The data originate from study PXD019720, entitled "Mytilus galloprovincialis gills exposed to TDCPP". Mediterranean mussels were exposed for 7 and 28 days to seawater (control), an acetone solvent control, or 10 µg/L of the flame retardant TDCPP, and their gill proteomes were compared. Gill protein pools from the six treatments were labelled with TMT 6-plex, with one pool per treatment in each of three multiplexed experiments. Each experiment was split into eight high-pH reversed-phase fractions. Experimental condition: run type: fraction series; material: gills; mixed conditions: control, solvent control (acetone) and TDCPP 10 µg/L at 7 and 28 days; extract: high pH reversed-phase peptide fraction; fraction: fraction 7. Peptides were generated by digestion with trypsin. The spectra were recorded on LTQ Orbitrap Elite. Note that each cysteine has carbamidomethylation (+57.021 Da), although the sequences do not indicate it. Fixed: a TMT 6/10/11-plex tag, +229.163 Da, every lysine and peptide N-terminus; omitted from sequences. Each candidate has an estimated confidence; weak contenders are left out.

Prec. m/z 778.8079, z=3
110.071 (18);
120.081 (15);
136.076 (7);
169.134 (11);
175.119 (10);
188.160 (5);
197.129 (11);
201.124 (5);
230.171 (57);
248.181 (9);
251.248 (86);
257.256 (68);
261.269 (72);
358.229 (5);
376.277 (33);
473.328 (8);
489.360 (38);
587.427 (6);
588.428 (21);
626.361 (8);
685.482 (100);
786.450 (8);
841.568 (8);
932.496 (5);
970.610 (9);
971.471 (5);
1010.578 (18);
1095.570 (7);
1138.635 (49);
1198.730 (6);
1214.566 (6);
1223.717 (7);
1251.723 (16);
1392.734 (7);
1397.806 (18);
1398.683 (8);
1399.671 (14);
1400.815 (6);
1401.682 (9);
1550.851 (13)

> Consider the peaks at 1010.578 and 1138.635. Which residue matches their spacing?
A residue mass of 128.059, that of glutamine (Q), matches the observed gap of 128.057.

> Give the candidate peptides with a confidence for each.
1) KMYEQLIEGVPVLK: 0.99

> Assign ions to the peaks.
136.076 immonium Y, 169.134 VP-28 internal, 197.129 VP internal, 230.171 intact tag, 376.277 y1, 489.360 y2, 587.427 b1, 588.428 y3, 626.361 b6^2+, 685.482 y4, 841.568 y6, 970.610 y7, 1010.578 b4, 1138.635 b5, 1223.717 a6, 1251.723 b6, 1550.851 b9

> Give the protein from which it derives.
cAMP-dependent protein kinase type II regulatory subunit (MGAL_10B090959, A0A8B6D8K5), residues 236 to 249.

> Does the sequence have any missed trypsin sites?
1, C-terminal to K1.

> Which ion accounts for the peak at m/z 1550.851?
m/z 1550.851: b9, the first 9 residues (KMYEQLIEG), charge 1+.

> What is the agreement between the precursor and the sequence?
Calculated m/z: 778.8073; error: +0.8 ppm.